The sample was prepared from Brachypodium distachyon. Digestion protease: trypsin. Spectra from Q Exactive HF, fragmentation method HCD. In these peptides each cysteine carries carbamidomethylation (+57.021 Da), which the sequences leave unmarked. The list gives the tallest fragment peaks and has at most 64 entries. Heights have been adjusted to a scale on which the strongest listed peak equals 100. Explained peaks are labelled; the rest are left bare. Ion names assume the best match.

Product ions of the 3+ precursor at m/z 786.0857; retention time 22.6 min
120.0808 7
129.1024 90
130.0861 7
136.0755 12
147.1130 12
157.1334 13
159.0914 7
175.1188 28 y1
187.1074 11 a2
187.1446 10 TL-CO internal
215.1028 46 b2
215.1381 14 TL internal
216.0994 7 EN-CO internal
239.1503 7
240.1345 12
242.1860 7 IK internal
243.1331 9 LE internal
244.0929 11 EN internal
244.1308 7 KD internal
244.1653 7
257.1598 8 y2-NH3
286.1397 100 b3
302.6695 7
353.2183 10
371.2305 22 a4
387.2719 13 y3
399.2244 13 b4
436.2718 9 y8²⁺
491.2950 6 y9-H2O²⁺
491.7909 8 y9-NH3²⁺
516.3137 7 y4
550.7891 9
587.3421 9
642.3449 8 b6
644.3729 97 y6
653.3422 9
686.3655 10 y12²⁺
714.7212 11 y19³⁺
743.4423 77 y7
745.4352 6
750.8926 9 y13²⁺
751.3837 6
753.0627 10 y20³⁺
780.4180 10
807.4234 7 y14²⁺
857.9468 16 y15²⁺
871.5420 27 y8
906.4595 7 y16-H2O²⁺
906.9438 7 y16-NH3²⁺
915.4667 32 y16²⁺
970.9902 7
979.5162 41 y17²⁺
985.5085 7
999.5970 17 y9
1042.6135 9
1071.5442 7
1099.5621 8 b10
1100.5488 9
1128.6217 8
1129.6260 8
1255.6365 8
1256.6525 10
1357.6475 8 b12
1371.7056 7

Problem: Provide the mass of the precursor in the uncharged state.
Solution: From (m/z − 1.00728) × 3 we get 2355.235 Da.

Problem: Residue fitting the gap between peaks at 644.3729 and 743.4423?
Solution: The residue matching the gap of 99.0694 is valine (V), residue mass 99.0684.

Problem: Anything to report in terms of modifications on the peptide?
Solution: No, there is none to report.

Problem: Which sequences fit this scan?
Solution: VDAIKDTLENEEQKVGAEIVR 99%